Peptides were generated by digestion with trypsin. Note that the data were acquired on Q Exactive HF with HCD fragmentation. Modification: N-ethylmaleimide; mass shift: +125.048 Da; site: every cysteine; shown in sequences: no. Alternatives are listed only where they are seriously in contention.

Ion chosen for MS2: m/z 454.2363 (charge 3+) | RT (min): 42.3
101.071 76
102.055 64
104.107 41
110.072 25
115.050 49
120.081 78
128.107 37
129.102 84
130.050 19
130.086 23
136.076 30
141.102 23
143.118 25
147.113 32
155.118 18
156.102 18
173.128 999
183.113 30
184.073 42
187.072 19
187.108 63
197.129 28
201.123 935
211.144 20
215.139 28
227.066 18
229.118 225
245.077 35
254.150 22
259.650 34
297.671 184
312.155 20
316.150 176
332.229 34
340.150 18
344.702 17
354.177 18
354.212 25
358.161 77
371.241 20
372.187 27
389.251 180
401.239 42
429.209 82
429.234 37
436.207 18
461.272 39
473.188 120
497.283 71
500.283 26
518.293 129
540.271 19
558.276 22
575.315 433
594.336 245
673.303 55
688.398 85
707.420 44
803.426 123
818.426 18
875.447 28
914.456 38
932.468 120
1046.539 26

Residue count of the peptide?
It has 11 residues.

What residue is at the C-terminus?
Lysine, symbol K.

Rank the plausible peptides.
TVDIEDIGEK(+114.04)K [confident, 99%]

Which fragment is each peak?
- 102.06: E immonium
- 129.10: y1-H2O
- 130.09: y1-NH3
- 147.11: y1
- 173.13: a2
- 183.11: b2-H2O
- 187.07: int GE
- 201.12: b2
- 227.07: int ED-H2O
- 229.12: int DI
- 245.08: int ED
- 259.65: y3(2+)
- 316.15: b3
- 340.15: int DIE-H2O
- 344.70: y5(2+)
- 354.18: int EK(+114.04)-H2O
- 358.16: int DIE
- 371.24: y2-H2O
- 372.19: int EK(+114.04)
- 389.25: y2
- 401.24: a4
- 429.21: int GEK(+114.04)
- 429.23: b4
- 473.19: int DIED
- 500.28: y3-H2O
- 518.29: y3
- 540.27: b5-H2O
- 558.28: b5
- 575.32: y4
- 673.30: b6
- 688.40: y5
- 803.43: y6
- 914.46: y7-H2O
- 932.47: y7

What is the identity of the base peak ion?
The peak at m/z 173.128 comes from a2, that is, the first 2 residues (TV), charge 1+, minus CO.

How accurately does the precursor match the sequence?
Referenced to the computed m/z of 454.2367, the error is -0.8 ppm.

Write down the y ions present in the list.
y1, y2, y3, y4, y5, y6 and y7.

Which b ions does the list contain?
b2, b3, b4, b5 and b6.